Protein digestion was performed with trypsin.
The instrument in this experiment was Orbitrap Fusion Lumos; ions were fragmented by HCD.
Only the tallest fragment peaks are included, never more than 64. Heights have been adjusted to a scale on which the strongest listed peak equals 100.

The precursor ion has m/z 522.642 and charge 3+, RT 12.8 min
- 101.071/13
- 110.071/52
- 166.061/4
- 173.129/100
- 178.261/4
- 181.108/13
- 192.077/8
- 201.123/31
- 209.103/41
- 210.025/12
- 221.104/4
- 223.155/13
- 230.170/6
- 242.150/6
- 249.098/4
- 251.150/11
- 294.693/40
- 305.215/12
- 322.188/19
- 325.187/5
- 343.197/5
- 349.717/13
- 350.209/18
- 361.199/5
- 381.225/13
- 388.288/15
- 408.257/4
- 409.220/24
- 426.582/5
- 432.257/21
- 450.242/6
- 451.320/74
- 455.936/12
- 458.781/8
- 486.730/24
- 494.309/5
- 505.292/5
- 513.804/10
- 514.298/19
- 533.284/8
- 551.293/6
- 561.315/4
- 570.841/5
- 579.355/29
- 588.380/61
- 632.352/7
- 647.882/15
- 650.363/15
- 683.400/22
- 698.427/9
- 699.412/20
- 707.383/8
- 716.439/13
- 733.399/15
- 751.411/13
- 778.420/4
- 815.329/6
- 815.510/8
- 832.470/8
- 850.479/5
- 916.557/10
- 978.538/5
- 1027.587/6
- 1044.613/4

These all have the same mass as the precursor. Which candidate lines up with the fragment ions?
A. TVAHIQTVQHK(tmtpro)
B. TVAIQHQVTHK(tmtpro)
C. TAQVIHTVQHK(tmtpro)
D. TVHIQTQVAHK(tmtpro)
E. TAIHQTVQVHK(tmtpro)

A fits best.

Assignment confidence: 0.99
Peaks accounted for: 451.320: y1, 588.380: y2, 294.693: y2^2, 716.439: y3, 815.510: y4, 408.257: y4^2, 916.557: y5, 458.781: y5^2, 1044.613: y6, 579.355: y7^2, 647.882: y8^2, 432.257: y8^3, 683.400: y9^2, 455.936: y9^3, 201.123: b2, 409.220: b4, 650.363: b6, 751.411: b7, 850.479: b8, 978.538: b9, 698.427: y3-H2O, 699.412: y3-NH3, 350.209: y3-NH3^2, 1027.587: y6-NH3, 513.804: y6-H2O^2, 514.298: y6-NH3^2, 570.841: y7-NH3^2, 632.352: b6-H2O, 733.399: b7-H2O, 832.470: b8-H2O, 173.129: a2, 381.225: a4, 181.108: int(AH-CO), 209.103: int(AH), 223.155: int(HI-CO), 242.150: int(IQ), 251.150: int(HI), 322.188: int(AHI), 325.187: int(IQT-H2O), 343.197: int(IQT), 101.071: Q immonium, 110.071: H immonium, 305.215: whole tag